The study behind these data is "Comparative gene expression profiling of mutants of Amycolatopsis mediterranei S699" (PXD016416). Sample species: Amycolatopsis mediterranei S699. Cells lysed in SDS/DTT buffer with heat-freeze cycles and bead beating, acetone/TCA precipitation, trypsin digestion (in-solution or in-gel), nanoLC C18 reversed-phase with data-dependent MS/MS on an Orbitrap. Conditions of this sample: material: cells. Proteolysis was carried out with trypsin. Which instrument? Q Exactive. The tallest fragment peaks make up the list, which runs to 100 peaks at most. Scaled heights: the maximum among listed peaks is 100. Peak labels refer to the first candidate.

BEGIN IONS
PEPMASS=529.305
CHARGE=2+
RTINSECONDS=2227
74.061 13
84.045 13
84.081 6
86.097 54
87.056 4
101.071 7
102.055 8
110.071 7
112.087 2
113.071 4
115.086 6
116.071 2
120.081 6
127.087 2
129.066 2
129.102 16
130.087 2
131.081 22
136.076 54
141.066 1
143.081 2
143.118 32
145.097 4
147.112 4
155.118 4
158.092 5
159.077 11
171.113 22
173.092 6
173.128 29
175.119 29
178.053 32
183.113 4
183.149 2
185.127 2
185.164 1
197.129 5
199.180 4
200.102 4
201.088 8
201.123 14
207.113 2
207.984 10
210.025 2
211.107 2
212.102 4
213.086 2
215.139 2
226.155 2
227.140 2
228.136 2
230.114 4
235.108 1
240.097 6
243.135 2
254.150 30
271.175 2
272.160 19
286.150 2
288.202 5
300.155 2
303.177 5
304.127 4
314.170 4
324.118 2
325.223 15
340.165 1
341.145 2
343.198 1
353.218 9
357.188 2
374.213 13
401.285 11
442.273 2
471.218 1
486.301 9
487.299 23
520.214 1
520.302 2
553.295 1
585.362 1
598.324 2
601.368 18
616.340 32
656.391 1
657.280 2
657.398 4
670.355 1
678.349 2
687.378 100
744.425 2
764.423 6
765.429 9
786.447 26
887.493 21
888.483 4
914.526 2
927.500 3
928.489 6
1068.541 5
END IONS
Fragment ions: 74.061 [immonium T]; 84.045 [immonium E-H2O]; 86.097 [immonium L/I]; 101.071 [immonium Q]; 102.055 [immonium E]; 112.087 [immonium R-NH3]; 143.118 [a2]; 158.092 [y1-NH3]; 171.113 [b2]; 173.092 [internal AE-CO]; 173.128 [internal TV-CO]; 175.119 [y1]; 183.113 [internal TV-H2O]; 185.127 [internal IA]; 197.129 [internal LT-H2O]; 200.102 [internal AQ]; 201.088 [internal AE]; 201.123 [internal TV]; 215.139 [internal LT]; 243.135 [internal EI]; 254.150 [b3-H2O]; 272.160 [b3]; 286.150 [y2-NH3]; 300.155 [internal VAE]; 303.177 [y2]; 314.170 [internal AEI]; 353.218 [b4-H2O]; 357.188 [y3-NH3]; 374.213 [y3]; 487.299 [y4]; 520.302 [precursor-H2O++]; 553.295 [b6-H2O]; 598.324 [y5-H2O]; 616.340 [y5]; 670.355 [y6-NH3]; 687.378 [y6]; 786.447 [y7]; 887.493 [y8]
Sequence: GLTVAEIAQR
Certainty: very strong, 99%
Other candidates: none
Modified residues: none
Molecular formula: C45H80N14O15
Calculated mass: 1056.5928 Da
Cleavages seen: 8 of 9
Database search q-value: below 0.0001
Organism: Amycolatopsis mediterranei
Order not fixed by the main ion series: G1-L2